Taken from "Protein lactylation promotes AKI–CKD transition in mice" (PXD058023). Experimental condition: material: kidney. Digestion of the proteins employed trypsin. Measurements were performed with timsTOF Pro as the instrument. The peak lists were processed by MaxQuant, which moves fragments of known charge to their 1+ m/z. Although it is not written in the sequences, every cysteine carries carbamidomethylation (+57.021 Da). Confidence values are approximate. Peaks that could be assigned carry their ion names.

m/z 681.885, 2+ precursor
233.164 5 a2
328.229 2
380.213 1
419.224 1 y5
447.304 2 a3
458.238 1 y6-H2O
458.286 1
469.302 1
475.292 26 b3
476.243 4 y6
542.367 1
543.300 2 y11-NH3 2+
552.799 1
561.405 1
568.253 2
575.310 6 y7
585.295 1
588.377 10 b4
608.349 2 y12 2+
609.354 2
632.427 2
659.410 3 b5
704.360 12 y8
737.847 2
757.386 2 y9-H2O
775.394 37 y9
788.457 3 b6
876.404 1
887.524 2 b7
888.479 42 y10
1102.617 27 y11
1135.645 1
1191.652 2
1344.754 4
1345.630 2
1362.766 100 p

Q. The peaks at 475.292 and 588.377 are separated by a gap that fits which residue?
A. The distance between the peaks is 113.085, which fits the residue mass of leucine or isoleucine (L/I), 113.084.

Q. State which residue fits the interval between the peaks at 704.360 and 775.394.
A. Here the gap is 71.034, a match for alanine (A) with its residue mass of 71.037.

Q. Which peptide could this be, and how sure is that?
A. FLK[hydroxyisobutyryl]IAEVGAGGSK
Match confidence: 90%

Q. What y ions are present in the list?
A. y5, y6, y7, y8, y9, y10, y11 and y12.